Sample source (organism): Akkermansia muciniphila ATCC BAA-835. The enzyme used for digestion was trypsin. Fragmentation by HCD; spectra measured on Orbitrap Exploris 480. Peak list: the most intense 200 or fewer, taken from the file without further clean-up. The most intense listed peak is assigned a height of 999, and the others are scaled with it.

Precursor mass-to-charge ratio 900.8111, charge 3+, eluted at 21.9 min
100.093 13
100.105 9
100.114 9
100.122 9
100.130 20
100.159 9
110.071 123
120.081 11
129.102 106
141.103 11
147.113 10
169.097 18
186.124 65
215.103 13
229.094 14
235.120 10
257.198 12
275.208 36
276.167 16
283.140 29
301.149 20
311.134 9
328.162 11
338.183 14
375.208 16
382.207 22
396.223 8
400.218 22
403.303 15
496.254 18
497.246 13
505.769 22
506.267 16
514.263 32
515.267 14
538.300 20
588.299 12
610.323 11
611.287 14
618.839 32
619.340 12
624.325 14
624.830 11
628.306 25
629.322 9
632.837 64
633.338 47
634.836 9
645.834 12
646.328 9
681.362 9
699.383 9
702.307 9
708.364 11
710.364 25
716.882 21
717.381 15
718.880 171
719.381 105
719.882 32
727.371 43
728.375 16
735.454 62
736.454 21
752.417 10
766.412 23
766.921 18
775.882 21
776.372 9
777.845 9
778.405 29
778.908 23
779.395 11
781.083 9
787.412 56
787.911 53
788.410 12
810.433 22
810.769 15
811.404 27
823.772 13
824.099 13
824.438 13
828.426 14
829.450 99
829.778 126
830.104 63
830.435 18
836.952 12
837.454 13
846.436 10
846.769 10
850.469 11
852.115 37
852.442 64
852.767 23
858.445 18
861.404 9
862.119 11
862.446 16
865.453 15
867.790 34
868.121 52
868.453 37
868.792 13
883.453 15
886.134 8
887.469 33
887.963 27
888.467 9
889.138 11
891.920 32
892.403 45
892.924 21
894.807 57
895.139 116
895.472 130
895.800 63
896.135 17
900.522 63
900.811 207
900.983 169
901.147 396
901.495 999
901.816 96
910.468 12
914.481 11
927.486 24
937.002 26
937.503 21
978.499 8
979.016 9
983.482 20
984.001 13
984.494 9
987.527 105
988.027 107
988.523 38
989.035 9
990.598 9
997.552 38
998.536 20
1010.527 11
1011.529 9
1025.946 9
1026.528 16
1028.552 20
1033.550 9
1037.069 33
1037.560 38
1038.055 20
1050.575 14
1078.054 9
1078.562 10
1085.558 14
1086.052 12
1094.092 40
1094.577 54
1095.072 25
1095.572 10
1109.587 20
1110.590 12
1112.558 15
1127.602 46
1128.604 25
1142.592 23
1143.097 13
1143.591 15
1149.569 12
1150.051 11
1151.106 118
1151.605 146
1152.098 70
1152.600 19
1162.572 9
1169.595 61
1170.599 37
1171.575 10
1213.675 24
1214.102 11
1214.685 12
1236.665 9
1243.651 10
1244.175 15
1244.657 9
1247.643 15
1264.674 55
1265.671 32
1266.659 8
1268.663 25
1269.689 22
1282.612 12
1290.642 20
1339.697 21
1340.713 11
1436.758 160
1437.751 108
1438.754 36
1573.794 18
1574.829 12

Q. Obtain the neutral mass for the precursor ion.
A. 2699.411 Da, found by subtracting 1.00728 from the m/z and multiplying the difference by 3.

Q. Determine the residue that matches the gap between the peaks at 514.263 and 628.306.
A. Gap of 114.043 observed, consistent with residue mass 114.043 for asparagine (N).

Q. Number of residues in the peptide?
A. It has 25 residues.

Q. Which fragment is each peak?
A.
- 147.113: y1 +K
- 275.208: y2 +K
- 403.303: y3 +K
- 735.454: y6 +GFQ
- 850.469: y7 +D
- 997.552: y8 +F
- 1112.558: y9 +D
- 1169.595: y10 +G
- 1268.663: y11 +V
- 634.836: y11^2
- 1339.697: y12 +A
- 1436.758: y13 +P
- 718.880: y13^2
- 1573.794: y14 +H
- 787.412: y14^2
- 836.952: y15^2 +V
- 887.469: y16^2 +T
- 937.002: y17^2 +V
- 987.527: y18^2 +T
- 1037.069: y19^2 +V
- 1094.092: y20^2 +N
- 1151.106: y21^2 +N
- 810.433: y22^3 +K
- 1243.651: y23^2 +G
- 867.790: y24^3 +D
- 215.103: b2 +VD
- 400.218: b4 +GK
- 514.263: b5 +N
- 628.306: b6 +N
- 727.371: b7 +V
- 828.426: b8 +T
- 927.486: b9 +V
- 1028.552: b10 +T
- 1127.602: b11 +V
- 1264.674: b12 +H
- 632.837: b12^2
- 681.362: b13^2 +P
- 716.882: b14^2 +A
- 766.412: b15^2 +V
- 852.442: b17^2 +GD
- 983.482: b19^2 +FD
- 1149.569: b22^2 +GFQ
- 129.102: y1-H2O
- 257.198: y2-H2O
- 1094.577: y9-H2O
- 710.364: y13-NH3^2
- 778.405: y14-H2O^2
- 979.016: y18-NH3^2
- 1085.558: y20-NH3^2
- 1142.592: y21-NH3^2
- 382.207: b4-H2O
- 496.254: b5-H2O
- 611.287: b6-NH3
- 811.404: b8-NH3
- 910.468: b9-NH3
- 1010.527: b10-H2O
- 505.769: b10-H2O^2
- 1109.587: b11-H2O
- 1247.643: b12-NH3
- 624.325: b12-NH3^2
- 708.364: b14-NH3^2
- 699.383: a7
- 1236.665: a12
- 894.807: parent-H2O^3
- 895.139: parent-NH3^3
- 900.811: parent^3
- 141.103: int PA-CO
- 169.097: int PA
- 186.124: int GK
- 229.094: int NN
- 235.120: int HP
- 301.149: int DGK
- 328.162: int NNV
- 338.183: int TVH
- 110.071: imm(H)
- 120.081: imm(F)
- 506.267: b10-H2O^2 isotope
- 515.267: b5 isotope
- 624.830: b12-NH3^2 isotope
- 633.338: b12^2 isotope
- 717.381: b14^2 isotope
- 719.381: y13^2 isotope
- 719.882: y13^2 2nd isotope
- 728.375: b7 isotope
- 736.454: y6 isotope
- 766.921: b15^2 isotope
- 778.908: y14-H2O^2 isotope
- 787.911: y14^2 isotope
- 788.410: y14^2 2nd isotope
- 810.769: y22^3 isotope
- 837.454: y15^2 isotope
- 868.121: y24^3 isotope
- 868.453: y24^3 2nd isotope
- 868.792: y24^3 3rd isotope
- 887.963: y16^2 isotope
- 888.467: y16^2 2nd isotope
- 895.472: parent-NH3^3 isotope
- 895.800: parent-NH3^3 2nd isotope
- 896.135: parent-NH3^3 3rd isotope
- 901.147: parent^3 isotope
- 937.503: y17^2 isotope
- 988.027: y18^2 isotope
- 988.523: y18^2 2nd isotope
- 1011.529: b10-H2O isotope
- 1086.052: y20-NH3^2 isotope
- 1095.572: y9-H2O isotope
- 1110.590: b11-H2O isotope
- 1128.604: b11 isotope
- 1143.097: y21-NH3^2 isotope
- 1143.591: y21-NH3^2 2nd isotope
- 1151.605: y21^2 isotope
- 1152.098: y21^2 2nd isotope
- 1152.600: y21^2 3rd isotope
- 1170.599: y10 isotope
- 1265.671: b12 isotope
- 1437.751: y13 isotope
- 1438.754: y13 2nd isotope

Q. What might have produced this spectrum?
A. VDGKNNVTVTVHPAVGDFDGFQKKK - 99%